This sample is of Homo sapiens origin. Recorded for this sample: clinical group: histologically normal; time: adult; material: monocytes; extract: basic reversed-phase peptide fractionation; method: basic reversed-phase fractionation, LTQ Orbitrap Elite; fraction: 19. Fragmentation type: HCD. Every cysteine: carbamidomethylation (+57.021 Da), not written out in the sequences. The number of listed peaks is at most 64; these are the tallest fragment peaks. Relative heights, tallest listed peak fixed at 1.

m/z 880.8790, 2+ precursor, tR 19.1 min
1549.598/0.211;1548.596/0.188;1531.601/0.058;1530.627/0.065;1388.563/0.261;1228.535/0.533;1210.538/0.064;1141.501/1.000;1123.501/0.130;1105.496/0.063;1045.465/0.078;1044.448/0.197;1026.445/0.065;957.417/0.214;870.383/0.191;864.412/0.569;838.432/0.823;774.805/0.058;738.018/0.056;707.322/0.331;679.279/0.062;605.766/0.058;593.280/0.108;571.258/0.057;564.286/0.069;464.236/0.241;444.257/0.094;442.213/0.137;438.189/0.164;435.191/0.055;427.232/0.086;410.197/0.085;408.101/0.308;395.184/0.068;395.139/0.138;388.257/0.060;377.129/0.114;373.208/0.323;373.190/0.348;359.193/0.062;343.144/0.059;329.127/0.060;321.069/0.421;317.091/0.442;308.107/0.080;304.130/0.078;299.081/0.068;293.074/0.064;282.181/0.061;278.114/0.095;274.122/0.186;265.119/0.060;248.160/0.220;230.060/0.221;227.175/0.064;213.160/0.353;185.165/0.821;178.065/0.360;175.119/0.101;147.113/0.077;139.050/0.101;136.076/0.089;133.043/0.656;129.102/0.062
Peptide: VICCSPSSYNESETK
Confidence: 0.99
Modifications: only the fixed ones
Precursor error: +2.4 ppm
Taxon: Homo sapiens
Measured neutral mass: 1759.743 Da
Order not shown by the fragments: V1-I2, S12-E13
Annotation: 147.113 is y1, 248.160 is y2, 464.236 is y4, 593.280 is y5, 707.322 is y6, 870.383 is y7, 957.417 is y8, 1044.448 is y9, 1141.501 is y10, 571.258 is y10++, 1228.535 is y11, 1388.563 is y12, 1548.596 is y13, 774.805 is y13++, 213.160 is b2, 373.190 is b3, 129.102 is y1-H2O, 359.193 is y3-H2O, 1026.445 is y9-H2O, 1123.501 is y10-H2O, 605.766 is y11-H2O++, 185.165 is a2, 274.122 is IC internal, 278.114 is YN internal, 293.074 is CC-CO internal, 321.069 is CC internal, 408.101 is CCS internal, 435.191 is PSSY internal, 133.043 is C(cam) immonium, 136.076 is Y immonium, 1549.598 is y13 13C